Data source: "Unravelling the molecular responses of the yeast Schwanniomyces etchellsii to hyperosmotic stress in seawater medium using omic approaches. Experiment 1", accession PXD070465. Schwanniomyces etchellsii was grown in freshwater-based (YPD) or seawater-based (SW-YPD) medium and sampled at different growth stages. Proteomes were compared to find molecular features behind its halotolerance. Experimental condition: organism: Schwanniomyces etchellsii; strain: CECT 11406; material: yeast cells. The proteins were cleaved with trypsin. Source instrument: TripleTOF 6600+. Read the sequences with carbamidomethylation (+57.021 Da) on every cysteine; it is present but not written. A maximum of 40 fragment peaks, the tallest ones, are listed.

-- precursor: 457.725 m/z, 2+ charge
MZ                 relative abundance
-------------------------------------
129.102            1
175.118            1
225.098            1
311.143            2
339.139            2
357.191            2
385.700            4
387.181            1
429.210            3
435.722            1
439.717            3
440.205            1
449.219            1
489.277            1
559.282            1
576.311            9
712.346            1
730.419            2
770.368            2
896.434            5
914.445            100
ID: GSGHSNTVR
Match confidence: very high, 99%
Lower-ranked matches: none
Molecular formula: C35H59N15O14
Cleavages seen: 6 of 8
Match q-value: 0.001
Annotated peaks: y1+ = 175.118; y4+ = 489.277; y5+ = 576.311; y6++ = 357.191; y7++ = 385.700; y8++ = 429.210; b4+ = 339.139; y5-NH3+ = 559.282; a4+ = 311.143; prec-NH3++ = 449.219; prec+ = 914.445